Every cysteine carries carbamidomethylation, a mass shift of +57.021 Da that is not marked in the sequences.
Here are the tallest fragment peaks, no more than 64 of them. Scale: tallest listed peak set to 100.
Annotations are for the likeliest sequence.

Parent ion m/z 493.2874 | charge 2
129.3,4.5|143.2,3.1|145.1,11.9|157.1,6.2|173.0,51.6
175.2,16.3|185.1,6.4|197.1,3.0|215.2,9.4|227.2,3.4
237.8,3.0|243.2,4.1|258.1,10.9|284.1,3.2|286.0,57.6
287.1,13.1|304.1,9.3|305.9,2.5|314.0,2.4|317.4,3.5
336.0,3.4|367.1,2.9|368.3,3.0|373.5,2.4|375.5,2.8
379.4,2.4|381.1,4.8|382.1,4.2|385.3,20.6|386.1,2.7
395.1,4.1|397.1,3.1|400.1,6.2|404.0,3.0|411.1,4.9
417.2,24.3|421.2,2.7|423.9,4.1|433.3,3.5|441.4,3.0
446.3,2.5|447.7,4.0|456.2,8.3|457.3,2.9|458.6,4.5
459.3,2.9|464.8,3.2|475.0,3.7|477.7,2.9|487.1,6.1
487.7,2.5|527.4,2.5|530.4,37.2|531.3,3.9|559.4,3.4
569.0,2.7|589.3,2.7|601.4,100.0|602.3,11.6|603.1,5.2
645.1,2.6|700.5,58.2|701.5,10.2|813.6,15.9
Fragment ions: a1 at 145.1, y1-H2O at 157.1, b1 at 173.0, y1 at 175.2, a2 at 258.1, b2 at 286.0, y2 at 304.1, b3 at 385.3, b3 M+1 at 386.1, y3 at 417.2, b4 at 456.2, b4 M+1 at 457.3, y4 at 530.4, y4 M+1 at 531.3, y5 at 601.4, y5 M+1 at 602.3, y6 at 700.5, y6 M+1 at 701.5, y7 at 813.6
Peptide: [+43.0058]-EIVAILER, probability 90%
PTMs: carbamylation on the N-terminus
Calculated mass: 984.5604 Da
Error: -0.2 ppm
Intensity explained: 73%
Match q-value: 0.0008
Measured neutral mass: 984.560 Da
Order not shown by the fragments: none

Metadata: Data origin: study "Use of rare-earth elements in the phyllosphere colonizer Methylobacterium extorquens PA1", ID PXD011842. Taxon: Methylorubrum extorquens PA1. Experimental condition: strain: PA1; material: bacterial cells. Enzyme: trypsin. Instrument: Orbitrap Fusion, HCD. Expect fragment mass errors of up to 0.5 m/z.